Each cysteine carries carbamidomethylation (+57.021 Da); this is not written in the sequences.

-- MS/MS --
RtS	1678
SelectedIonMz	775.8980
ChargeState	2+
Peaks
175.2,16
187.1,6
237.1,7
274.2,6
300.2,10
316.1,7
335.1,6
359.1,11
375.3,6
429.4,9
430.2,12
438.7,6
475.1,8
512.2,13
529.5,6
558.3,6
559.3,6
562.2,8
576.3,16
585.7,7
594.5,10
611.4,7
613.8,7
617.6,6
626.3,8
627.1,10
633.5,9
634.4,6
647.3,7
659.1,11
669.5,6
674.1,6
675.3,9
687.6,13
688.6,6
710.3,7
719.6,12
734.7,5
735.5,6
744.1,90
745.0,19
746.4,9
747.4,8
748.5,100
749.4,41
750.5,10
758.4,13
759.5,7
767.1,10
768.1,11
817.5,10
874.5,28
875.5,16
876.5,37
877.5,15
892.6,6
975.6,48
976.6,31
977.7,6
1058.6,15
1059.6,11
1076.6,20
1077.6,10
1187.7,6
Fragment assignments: [(175.2, "y1"), (375.3, "y3"), (748.5, "y6"), (876.5, "y7"), (438.7, "y7++"), (975.6, "y8"), (626.3, "y10++"), (719.6, "y12++"), (300.2, "b3"), (576.3, "b5"), (675.3, "b6"), (633.5, "y5-H2O"), (558.3, "b5-H2O"), (647.3, "a6"), (767.1, "prec-H2O++"), (749.4, "y6 isotope"), (877.5, "y7 isotope"), (976.6, "y8 isotope")]
Rank 1: LGEEM(ox)VKPIYAER
Confidence in the match: almost certain, 99%
Molecular formula: C68H111N17O22S | Matched intensity: 43% | Bond coverage: 7 of 12 | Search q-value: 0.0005 | Precursor neutral mass: 1549.781 Da

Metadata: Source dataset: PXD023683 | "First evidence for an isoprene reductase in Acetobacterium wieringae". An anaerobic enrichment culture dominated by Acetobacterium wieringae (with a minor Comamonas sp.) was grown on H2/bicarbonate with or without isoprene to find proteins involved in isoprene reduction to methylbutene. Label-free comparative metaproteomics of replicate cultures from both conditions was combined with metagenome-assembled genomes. Recorded for this sample: organism: enrichment culture (Acetobacterium wieringae and Comamonas sp.); material: cells; medium: H2/bicarbonate minimal medium; treatment: isoprene; time: 10 days. Protease: trypsin. Mass spectrometer: Orbitrap Fusion Lumos. Fragmentation method: HCD. Fragment tolerance: 0.5 m/z.